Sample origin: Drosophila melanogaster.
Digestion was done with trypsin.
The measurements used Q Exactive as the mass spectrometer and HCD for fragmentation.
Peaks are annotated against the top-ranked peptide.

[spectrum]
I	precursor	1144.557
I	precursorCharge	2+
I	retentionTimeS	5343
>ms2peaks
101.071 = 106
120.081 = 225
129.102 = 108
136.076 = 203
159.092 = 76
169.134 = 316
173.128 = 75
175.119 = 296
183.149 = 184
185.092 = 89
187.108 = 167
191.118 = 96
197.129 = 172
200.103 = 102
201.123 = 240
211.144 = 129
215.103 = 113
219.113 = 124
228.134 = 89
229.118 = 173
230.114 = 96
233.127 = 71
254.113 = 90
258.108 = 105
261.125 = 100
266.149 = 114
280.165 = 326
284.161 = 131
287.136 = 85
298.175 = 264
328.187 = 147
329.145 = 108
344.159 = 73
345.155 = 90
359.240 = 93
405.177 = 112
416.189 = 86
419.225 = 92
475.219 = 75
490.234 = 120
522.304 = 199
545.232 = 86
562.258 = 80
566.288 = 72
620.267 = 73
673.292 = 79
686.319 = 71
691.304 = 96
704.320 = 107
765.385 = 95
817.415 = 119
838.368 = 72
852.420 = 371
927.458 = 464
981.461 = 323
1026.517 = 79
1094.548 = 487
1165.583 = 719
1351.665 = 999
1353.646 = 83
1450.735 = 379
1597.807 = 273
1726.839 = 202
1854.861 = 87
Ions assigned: imm Q at 101.071 | imm F at 120.081 | imm Y at 136.076 | imm W at 159.092 | y1 at 175.119 | a2 at 191.118 | internal AQ at 200.103 | b2 at 219.113 | internal QE-CO at 230.114 | internal QE at 258.108 | internal SAQ at 287.136 | internal AQE at 329.145 | internal GSAQ at 344.159 | b4-H2O at 345.155 | y3 at 359.240 | internal QEF at 405.177 | b5-H2O at 416.189 | y4 at 522.304 | b6-NH3 at 545.232 | b6 at 562.258 | b7-H2O at 673.292 | b7 at 691.304 | y6 at 765.385 | b8 at 838.368 | y7 at 852.420 | y8 at 981.461 | y9 at 1094.548 | y10 at 1165.583 | y11 at 1351.665 | y12 at 1450.735 | y13 at 1597.807 | y14 at 1726.839
Possible peptides:
* AFGSAQEFVWALESNEYAIR	0.99
Elemental formula: C105H150N26O32
Theoretical neutral mass: 2287.0909 Da
Cleavages seen: 13 of 19
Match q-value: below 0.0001
Protein's organism: Drosophila melanogaster
Neutral mass: 2287.099 Da